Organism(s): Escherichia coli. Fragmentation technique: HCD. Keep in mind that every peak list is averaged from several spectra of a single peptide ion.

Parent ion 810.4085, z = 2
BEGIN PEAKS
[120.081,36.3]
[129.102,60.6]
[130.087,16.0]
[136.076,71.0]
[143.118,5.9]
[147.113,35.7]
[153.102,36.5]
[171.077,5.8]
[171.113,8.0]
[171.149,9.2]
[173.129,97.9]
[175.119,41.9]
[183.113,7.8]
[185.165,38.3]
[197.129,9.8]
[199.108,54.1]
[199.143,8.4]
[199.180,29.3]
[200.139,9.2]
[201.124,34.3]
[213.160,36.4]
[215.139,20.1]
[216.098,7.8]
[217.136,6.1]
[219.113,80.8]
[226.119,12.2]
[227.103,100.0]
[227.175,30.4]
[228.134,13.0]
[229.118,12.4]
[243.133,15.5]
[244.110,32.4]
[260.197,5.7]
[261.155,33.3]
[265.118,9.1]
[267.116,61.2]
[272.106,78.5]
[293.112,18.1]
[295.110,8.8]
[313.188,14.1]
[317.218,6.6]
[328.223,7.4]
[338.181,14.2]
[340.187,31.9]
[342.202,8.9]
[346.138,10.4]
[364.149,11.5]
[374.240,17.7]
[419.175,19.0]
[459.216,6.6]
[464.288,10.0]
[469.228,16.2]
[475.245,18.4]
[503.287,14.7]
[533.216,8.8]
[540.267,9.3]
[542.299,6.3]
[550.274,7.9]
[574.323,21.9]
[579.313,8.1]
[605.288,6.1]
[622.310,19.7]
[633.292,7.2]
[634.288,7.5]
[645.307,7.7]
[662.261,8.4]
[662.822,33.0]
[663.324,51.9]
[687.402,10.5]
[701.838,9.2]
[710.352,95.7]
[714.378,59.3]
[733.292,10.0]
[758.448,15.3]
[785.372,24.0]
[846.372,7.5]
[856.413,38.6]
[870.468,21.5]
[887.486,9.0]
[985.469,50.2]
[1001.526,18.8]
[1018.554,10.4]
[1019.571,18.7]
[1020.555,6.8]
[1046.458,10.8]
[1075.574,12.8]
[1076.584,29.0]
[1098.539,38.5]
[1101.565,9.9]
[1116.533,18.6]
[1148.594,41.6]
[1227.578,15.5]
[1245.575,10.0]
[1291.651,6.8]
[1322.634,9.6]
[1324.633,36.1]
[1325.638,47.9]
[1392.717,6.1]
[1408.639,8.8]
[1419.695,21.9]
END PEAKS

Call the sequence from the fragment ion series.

Precursor at m/z 810.4085 and 2+, hence neutral mass 1618.802 Da.

The y series goes from the C-terminus, and its starting value is water plus a proton (19.018):
y1 147.113: +128.095 = K
y2 261.155: +114.042 = N
y3 374.240: +113.085 = L/I
y4 503.287: +129.047 = E
y5 574.323: +71.036 = A
y6 687.402: +113.079 = L/I
y7 758.448: +71.046 = A
y8 887.486: +129.038 = E
y9 1001.526: +114.040 = N
y10 1148.594: +147.068 = F
y(n) 1322.634: +174.040 = tentatively A + C, order unknown
y(n) 1419.695: +97.061 = P
MH+ - last y ion: 200.11 = tentatively L/I + S, or T + V, order unknown

Partial sequence: [200.11]P[174.040]FNEALAELNK. I and L are not distinguished.

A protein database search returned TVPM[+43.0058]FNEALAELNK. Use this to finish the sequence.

200.11: TV, 200.116 by calculation
174.040: M[+43.0058], 174.046 by calculation
Total: 1618.802 Da calculated, 1618.802 Da from the precursor.

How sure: secure
What each peak is: 147.113 [y1], 261.155 [y2], 374.240 [y3], 503.287 [y4], 574.323 [y5], 687.402 [y6], 758.448 [y7], 887.486 [y8], 1001.526 [y9], 1148.594 [y10], 1322.634 [y11], 1419.695 [y12], 710.352 [y12++], 201.124 [b2], 129.102 [y1-H2O], 130.087 [y1-NH3], 870.468 [y8-NH3], 701.838 [y12-NH3++], 183.113 [b2-H2O], 173.129 [a2], 419.175 [PM[+43.0058]F internal], 533.216 [PM[+43.0058]FN internal], 662.261 [PM[+43.0058]FNE internal], 733.292 [PM[+43.0058]FNEA internal], 120.081 [imm F]